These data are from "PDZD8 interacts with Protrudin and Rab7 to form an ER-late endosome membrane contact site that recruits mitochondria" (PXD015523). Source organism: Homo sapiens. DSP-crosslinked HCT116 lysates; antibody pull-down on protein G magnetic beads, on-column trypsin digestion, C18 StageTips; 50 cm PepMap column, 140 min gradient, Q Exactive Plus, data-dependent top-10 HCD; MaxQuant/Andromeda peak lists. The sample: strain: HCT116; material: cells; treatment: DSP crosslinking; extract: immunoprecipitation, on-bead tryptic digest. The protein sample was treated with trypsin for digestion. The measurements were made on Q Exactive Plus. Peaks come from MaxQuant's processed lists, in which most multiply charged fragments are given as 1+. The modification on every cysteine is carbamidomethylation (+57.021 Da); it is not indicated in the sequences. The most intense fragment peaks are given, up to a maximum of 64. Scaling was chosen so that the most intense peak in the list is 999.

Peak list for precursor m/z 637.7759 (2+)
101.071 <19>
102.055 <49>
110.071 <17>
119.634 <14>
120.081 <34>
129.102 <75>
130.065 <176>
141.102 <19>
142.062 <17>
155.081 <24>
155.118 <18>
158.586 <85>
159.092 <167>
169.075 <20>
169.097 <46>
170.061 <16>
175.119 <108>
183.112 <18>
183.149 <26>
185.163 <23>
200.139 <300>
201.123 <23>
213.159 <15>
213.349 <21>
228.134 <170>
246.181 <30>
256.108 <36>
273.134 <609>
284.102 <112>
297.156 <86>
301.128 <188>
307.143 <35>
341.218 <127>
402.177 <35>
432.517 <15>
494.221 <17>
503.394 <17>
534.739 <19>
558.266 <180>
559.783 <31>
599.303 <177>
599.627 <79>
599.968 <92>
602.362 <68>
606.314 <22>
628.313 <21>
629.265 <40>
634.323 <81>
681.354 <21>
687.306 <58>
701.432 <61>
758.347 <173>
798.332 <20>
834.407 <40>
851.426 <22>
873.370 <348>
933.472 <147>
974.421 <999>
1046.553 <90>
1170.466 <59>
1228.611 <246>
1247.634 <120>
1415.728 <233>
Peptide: NWTDAEGYYR
Estimated confidence: 0.99
Mods: none
Theoretical neutral mass: 1273.5364 Da
Precursor error: +0.7 ppm
Share of listed intensity explained: 49%
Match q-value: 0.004
Protein's organism: Homo sapiens
Explained peaks:
y1	175.119
y4	558.266
y5	687.306
y6	758.347
y7	873.370
y8	974.421
b2	301.128
b3	402.177
b2-17	284.102
a2	273.134
p-17(2+)	629.265
Imm-E	102.055
Imm-W	159.092